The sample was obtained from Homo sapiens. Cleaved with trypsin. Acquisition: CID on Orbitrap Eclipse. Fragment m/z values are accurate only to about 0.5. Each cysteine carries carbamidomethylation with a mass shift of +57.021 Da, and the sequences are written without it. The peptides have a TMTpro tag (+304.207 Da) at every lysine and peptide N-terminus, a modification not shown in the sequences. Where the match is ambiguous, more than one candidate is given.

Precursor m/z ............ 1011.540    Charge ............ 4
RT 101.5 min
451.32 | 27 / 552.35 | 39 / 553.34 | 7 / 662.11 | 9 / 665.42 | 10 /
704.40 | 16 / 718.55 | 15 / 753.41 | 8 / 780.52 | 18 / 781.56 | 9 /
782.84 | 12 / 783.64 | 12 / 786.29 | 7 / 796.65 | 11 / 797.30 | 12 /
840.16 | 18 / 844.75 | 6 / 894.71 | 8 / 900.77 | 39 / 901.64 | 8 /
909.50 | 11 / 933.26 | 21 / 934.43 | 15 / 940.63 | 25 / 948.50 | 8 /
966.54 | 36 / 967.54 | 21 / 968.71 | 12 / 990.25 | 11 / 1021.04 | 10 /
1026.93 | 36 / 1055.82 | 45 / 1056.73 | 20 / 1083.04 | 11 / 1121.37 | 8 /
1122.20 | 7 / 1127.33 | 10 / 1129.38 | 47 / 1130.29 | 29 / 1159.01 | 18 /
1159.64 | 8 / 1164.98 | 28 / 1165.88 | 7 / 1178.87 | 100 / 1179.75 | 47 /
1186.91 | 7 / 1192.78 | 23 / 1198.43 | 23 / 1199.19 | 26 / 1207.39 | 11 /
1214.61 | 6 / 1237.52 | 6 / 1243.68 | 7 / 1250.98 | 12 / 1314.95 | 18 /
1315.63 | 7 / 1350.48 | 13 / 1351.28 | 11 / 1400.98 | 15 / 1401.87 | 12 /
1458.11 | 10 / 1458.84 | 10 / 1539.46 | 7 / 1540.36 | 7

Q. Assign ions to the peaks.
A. y1 +K = 451.32, y2 +T = 552.35, y3 +L = 665.42, y4 +D = 780.52, y5 +E = 909.50, y6 +G = 966.54, y8 +NY = 1243.68, y13^2+ = 844.75, b6^2+ = 662.11, b7^2+ +L = 718.55, b9^2+ +EN = 840.16, b10^2+ +W = 933.26, b11^2+ +N = 990.25, b12^2+ +M = 1055.82, b13^2+ +F = 1129.38, b14^2+ +V = 1178.87, b15^2+ +G = 1207.39, b16^2+ +S = 1250.98, b17^2+ +Q = 1314.95, b18^2+ +A = 1350.48, b19^2+ +T = 1400.98, b20^2+ +N = 1458.11, b21^2+ +Y = 1539.46, y6-H2O = 948.50, b5-NH3 = 1192.78, y2 13C = 553.34, y4 13C = 781.56

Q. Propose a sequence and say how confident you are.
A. LTKEEILENWNMFVGSQATNYGEDLTK
Confidence: 99%

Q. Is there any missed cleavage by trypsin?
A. 1; cleavage was missed after K3.